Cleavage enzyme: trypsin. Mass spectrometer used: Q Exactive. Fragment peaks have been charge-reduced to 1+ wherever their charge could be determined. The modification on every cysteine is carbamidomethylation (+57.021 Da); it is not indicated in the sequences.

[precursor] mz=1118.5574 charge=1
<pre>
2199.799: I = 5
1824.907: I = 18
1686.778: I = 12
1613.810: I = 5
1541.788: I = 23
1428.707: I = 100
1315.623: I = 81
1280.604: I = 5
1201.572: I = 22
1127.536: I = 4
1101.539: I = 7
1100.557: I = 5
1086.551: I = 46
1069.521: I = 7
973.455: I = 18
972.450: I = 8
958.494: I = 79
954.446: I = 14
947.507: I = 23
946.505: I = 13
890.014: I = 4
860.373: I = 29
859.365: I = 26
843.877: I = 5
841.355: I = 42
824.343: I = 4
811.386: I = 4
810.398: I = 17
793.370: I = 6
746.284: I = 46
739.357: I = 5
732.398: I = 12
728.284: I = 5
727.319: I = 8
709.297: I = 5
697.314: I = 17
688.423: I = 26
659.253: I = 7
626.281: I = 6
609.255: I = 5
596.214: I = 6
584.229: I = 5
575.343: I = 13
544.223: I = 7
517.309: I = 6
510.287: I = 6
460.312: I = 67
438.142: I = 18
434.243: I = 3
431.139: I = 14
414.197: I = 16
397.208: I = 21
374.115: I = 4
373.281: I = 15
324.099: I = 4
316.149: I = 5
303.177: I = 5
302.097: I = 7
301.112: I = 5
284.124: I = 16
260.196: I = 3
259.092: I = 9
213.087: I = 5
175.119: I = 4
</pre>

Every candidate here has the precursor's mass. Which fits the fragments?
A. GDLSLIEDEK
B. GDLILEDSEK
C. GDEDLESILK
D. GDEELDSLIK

D, sequence GDEELDSLIK.

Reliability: firm, 99%
Peak identities: 260.20 = y2+; 373.28 = y3+; 460.31 = y4+; 575.34 = y5+; 688.42 = y6+; 946.51 = y8+; 302.10 = b3+; 431.14 = b4+; 544.22 = b5+; 659.25 = b6+; 746.28 = b7+; 859.37 = b8+; 972.45 = b9+; 841.36 = b8-H2O+; 954.45 = b9-H2O+; 1101.54 = precursor-NH3+; 316.15 = internal LDS; 374.12 = internal DEE